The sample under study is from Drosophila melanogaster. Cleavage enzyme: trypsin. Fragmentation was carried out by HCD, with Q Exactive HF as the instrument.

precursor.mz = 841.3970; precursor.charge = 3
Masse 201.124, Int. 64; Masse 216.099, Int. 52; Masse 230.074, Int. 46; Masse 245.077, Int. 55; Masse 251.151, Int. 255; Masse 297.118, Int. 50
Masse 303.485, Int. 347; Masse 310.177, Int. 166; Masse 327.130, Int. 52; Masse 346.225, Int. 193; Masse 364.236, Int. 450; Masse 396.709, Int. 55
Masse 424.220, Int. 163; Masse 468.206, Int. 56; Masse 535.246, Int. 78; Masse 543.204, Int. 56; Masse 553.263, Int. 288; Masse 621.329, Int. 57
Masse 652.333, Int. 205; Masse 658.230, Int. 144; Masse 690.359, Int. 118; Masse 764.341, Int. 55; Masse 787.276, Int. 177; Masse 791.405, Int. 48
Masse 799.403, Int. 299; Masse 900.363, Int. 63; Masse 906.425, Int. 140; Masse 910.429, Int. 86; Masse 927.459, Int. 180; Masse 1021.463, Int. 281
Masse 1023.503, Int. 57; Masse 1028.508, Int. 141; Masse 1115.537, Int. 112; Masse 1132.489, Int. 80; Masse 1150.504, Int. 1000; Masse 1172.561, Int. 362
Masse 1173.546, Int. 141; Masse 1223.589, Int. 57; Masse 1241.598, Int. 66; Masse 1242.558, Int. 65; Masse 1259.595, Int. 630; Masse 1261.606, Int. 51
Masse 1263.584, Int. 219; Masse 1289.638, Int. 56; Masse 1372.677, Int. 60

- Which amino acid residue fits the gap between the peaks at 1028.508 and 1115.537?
  A difference of 87.029 is observed; it matches serine (S), residue mass 87.032.

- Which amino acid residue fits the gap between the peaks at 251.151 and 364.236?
  Between the peaks lies a gap of 113.085, matching leucine or isoleucine (L/I), for which the residue mass is 113.084.

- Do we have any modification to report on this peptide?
  No, nothing to report.

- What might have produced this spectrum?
  HLIPNDTDDEISGSTQFVENYK
Reliability: 0.99

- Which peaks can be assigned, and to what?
  201.12,internal IS
245.08,internal DE
251.15,b2
310.18,y2
327.13,internal PND
346.23,b3-H2O
364.24,b3
424.22,y3
543.20,internal PNDTD
553.26,y4
652.33,y5
658.23,internal PNDTDD
690.36,b6
791.41,b7
799.40,y6
910.43,y7-NH3
927.46,y7
1021.46,b9
1028.51,y8
1115.54,y9
1132.49,b10-H2O
1150.50,b10
1172.56,y10
1242.56,y11-NH3
1259.60,y11
1263.58,b11
1372.68,y12